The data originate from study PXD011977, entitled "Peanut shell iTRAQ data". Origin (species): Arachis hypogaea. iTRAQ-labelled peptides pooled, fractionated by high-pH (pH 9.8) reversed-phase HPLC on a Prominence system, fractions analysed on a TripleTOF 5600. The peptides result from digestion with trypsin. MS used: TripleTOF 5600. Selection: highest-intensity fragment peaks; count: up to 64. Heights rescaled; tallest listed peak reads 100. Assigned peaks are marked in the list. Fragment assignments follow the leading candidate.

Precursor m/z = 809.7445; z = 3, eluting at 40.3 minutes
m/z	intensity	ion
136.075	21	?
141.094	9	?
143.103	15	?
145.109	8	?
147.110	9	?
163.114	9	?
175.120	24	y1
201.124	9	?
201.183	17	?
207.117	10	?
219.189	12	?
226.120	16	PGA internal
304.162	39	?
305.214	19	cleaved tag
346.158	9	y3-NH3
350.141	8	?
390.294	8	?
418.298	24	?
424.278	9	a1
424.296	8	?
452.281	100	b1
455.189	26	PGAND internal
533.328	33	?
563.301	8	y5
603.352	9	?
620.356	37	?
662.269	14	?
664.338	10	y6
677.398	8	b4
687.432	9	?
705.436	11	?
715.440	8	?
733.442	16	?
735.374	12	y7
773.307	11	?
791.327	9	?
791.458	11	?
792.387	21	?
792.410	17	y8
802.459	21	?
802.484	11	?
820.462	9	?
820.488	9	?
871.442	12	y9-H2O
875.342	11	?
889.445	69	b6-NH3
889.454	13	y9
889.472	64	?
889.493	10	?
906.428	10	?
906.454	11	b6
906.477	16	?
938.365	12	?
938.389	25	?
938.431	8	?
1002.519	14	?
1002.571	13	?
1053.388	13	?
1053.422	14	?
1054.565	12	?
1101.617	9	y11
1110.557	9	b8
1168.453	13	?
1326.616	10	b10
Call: [+304.2054]-FPGANDFGSEVIPGATSIGMR
Probability: 99%
Modifications: an iTRAQ 8-plex tag on the N-terminus
Precursor mass error: -3.7 ppm
Bonds covered: 11 of 20
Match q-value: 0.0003
Measured neutral mass: 2426.212 Da